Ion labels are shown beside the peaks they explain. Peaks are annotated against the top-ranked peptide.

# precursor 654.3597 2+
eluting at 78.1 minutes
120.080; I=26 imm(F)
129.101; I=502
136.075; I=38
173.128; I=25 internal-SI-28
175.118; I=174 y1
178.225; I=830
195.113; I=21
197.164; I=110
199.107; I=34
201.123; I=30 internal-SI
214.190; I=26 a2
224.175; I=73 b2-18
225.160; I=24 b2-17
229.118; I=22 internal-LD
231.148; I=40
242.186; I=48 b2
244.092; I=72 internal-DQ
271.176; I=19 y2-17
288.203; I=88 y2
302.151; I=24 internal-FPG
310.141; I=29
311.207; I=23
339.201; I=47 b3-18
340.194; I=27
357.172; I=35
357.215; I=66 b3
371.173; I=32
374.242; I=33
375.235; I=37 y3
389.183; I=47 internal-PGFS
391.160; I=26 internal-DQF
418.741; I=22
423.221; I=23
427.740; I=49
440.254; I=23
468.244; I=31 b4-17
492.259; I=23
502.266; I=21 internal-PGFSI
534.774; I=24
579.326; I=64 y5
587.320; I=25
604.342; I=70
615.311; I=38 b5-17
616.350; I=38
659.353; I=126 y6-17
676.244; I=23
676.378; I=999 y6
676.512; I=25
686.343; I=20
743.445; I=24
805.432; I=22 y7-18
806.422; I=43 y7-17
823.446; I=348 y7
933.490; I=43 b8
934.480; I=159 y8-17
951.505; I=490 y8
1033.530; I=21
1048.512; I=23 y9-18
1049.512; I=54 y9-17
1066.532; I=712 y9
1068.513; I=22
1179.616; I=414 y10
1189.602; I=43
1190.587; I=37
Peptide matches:
1) KLDQFPGFSIR: 99%
PTMs: none | Molecular formula: C61H94N16O16 | Calculated monoisotopic mass: 1306.7034 Da | Intensity explained: 66% | Residues whose order the peaks leave open: G7-F8

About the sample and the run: The sample material stems from Arabidopsis thaliana. The study asks whether the Arabidopsis histone chaperone ASF1 works with the HIRA (H3.3) or CAF-1 (H3.1) deposition pathway. Immunoprecipitation-mass spectrometry of tagged ASF1A and ASF1B from inflorescences identified interacting proteins, alongside genetic, chromatin and transcriptomic analyses of asf1 mutants. The peptides result from digestion with trypsin. The technique used to fragment the peptides was HCD.